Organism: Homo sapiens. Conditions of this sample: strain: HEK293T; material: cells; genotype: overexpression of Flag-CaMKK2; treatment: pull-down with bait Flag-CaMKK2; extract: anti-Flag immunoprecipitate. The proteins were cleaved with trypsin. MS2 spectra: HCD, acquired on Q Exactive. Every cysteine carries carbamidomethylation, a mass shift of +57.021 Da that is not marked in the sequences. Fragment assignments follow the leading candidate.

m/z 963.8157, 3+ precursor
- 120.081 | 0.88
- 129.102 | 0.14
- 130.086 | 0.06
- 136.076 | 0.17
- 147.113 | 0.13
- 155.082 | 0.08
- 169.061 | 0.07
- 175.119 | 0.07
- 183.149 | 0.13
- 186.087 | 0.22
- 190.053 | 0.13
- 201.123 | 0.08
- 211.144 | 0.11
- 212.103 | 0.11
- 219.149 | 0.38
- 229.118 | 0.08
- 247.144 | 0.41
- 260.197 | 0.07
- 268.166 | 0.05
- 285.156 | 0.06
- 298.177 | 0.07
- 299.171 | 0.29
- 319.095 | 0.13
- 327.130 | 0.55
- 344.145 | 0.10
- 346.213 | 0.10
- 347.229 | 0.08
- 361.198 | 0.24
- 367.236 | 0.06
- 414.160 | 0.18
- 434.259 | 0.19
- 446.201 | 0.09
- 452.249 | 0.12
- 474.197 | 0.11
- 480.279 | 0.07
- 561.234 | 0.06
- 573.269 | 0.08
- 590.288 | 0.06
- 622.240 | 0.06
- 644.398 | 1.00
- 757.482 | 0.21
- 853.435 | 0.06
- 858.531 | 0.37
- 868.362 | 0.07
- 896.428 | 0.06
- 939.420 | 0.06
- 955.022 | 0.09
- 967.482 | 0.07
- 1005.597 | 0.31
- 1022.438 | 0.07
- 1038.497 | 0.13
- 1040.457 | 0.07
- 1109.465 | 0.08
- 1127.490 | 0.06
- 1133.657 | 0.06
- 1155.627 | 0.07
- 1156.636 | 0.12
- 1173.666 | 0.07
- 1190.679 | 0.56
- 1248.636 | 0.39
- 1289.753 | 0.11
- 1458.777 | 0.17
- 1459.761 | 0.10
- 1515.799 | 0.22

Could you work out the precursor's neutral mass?
Neutral mass: 2888.425 Da; formula: (m/z − 1.00728) × 3.

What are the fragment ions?
147.113 is y1; 260.197 is y2; 347.229 is y3; 434.259 is y4; 644.398 is y6; 757.482 is y7; 858.531 is y8; 1005.597 is y9; 1133.657 is y10; 1190.679 is y11; 1289.753 is y12; 247.144 is b2; 346.213 is b3; 590.288 is b5; 1040.457 is b9; 1127.490 is b10; 129.102 is y1-H2O; 130.086 is y1-NH3; 1022.438 is b9-H2O; 219.149 is a2; 183.149 is internal LP-CO; 186.087 is internal GQ; 201.123 is internal LS; 211.144 is internal LP; 212.103 is internal PN; 229.118 is internal VE; 285.156 is internal VGQ; 298.177 is internal PLS; 327.130 is internal PND; 344.145 is internal VED; 414.160 is internal SPND; 474.197 is internal PNDF; 573.269 is internal PNDFV; 120.081 is imm. F; 136.076 is imm. Y

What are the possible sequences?
FVVEDYDATSPNDFVGQFTLPLSSLK
Match confidence: secure

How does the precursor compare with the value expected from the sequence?
Taking 963.8113 as the calculated m/z, the error equals +4.6 ppm.

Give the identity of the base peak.
mz=644.398; ion=y6; description=the last 6 residues (PLSSLK), charge 1+

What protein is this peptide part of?
1-phosphatidylinositol 4,5-bisphosphate phosphodiesterase delta-3 (PLCD3, Q8N3E9), residues 734 to 759.

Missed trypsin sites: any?
It has none.